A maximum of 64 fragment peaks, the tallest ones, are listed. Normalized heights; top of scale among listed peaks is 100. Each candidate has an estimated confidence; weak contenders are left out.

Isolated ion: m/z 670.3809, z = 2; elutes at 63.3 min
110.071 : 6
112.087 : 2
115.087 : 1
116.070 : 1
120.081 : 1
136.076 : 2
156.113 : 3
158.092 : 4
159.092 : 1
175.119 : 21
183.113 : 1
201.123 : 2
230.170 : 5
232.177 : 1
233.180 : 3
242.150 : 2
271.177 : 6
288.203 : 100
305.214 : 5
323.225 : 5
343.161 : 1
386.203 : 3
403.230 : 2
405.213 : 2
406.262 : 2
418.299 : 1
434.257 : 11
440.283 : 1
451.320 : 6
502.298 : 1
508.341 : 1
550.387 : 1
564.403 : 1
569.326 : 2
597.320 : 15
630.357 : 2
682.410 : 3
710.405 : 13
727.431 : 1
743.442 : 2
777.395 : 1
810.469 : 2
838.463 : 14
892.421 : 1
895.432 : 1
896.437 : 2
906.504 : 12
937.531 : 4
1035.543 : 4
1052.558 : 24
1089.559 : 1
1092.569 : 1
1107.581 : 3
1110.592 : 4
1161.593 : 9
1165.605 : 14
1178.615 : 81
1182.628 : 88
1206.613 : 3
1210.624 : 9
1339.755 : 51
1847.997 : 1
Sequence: (+304.21)-EYLQVDLR (confidence 99%)
Chemical formula: C54[13C]7H99N13[15N]2O18
Intensity explained: 53%
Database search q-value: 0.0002
Neutral mass: 1338.747 Da
Order not fixed by the main ion series: none
Peak labels: [(175.119, "y1"), (288.203, "y2"), (403.230, "y3"), (502.298, "y4"), (630.357, "y5"), (743.442, "y6"), (906.504, "y7"), (434.257, "b1"), (597.320, "b2"), (710.405, "b3"), (838.463, "b4"), (937.531, "b5"), (1052.558, "b6"), (158.092, "y1-NH3"), (271.177, "y2-NH3"), (386.203, "y3-NH3"), (406.262, "a1"), (569.326, "a2"), (682.410, "a3"), (810.469, "a4"), (1339.755, "p"), (242.150, "internal-LQ"), (343.161, "internal-QVD"), (405.213, "internal-YLQ"), (112.087, "Imm-R-NH3"), (136.076, "Imm-Y"), (305.214, "intact tag")]

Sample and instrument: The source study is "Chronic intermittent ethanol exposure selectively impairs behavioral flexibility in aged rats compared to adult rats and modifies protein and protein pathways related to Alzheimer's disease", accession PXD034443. organism=Rattus norvegicus. Digested with trypsin. MS used: Q Exactive HF.